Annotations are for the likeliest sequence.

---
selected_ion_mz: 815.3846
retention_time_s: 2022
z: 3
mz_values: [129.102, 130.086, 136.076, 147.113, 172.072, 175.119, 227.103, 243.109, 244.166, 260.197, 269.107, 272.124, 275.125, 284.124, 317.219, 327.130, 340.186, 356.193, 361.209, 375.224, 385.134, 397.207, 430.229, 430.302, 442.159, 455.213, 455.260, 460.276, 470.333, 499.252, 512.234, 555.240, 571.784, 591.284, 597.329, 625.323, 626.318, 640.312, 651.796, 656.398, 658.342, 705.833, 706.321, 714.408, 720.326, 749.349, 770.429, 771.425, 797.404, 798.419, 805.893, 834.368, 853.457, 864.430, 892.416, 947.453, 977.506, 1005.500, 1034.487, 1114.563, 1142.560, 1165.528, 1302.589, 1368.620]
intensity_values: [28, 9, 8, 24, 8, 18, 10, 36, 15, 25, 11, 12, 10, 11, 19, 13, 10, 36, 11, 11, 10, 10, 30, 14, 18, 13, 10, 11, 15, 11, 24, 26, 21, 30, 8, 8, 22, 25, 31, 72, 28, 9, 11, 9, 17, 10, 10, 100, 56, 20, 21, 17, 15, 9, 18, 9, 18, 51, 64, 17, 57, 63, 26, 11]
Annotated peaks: 175.119 -> y1 +R; 591.284 -> y6; 834.368 -> y8 +QD; 947.453 -> y9 +L; 1034.487 -> y10 +S; 1165.528 -> y11 +M; 1302.589 -> y12 +H; 651.796 -> y12++; 720.326 -> y13++ +H; 892.416 -> b8; 1005.500 -> b9 +L; 1142.560 -> b10 +H; 571.784 -> b10++; 640.312 -> b11++ +H; 705.833 -> b12++ +M; 749.349 -> b13++ +S; 805.893 -> b14++ +L; 977.506 -> a9; 1114.563 -> a10; 243.109 -> internal-GGQ; 136.076 -> imm. Y
Top candidate: SDREYAGLLHHMSLQDSGGQSR [fairly confident]
Theoretical neutral mass: 2443.1299 Da; Protein match: Tyrosine-protein kinase Fes/Fps (FES, P07332); Taxon: Homo sapiens; Order not fixed by the main ion series: S1-L8, Q15-D16, S17-S21

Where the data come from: The sample under study is from Homo sapiens. The sample: clinical group: histologically normal; time: adult; material: monocytes; extract: basic reversed-phase peptide fractionation; method: basic reversed-phase fractionation, LTQ Orbitrap Elite; fraction: 13. Proteins were digested with trypsin. Ions fragmented via HCD.